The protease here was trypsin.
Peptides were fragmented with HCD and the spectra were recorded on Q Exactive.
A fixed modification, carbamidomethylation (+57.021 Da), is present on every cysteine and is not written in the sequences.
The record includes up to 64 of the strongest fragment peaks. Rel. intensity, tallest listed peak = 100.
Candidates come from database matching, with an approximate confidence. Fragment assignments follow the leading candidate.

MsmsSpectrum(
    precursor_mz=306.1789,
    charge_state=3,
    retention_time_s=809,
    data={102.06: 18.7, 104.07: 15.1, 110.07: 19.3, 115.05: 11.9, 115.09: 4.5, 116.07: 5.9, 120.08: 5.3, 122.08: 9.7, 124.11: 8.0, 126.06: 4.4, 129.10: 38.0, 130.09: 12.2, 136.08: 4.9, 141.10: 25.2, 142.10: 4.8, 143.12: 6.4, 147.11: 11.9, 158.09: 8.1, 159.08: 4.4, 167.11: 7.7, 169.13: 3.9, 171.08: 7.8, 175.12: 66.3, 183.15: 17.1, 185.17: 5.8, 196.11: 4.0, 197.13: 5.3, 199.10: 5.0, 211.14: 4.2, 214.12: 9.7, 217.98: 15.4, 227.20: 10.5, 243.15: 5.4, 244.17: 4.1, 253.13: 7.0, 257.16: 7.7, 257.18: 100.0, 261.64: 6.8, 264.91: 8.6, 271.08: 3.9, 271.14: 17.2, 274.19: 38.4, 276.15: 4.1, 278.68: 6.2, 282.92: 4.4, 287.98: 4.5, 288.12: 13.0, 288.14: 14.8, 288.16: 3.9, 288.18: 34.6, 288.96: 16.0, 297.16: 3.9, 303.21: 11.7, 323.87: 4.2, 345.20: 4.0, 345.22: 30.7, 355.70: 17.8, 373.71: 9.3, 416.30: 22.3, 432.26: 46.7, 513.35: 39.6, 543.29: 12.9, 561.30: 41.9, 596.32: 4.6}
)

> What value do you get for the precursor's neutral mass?
The calculation (m/z − 1.00728) × 3 returns 915.515 Da.

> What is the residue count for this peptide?
Its length is 7 residues.

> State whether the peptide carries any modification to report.
Yes, the peptide bears a diglycine remnant of ubiquitin on K2.

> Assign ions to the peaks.
y1 (175.12); y2 (274.19); y3 (345.22); y4 (432.26); y5 (561.30); y1-17 (158.09); y2-17 (257.16); y5-18 (543.29); imm E (102.06)

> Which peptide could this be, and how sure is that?
LK[GG]ESAVR (prob. 99%)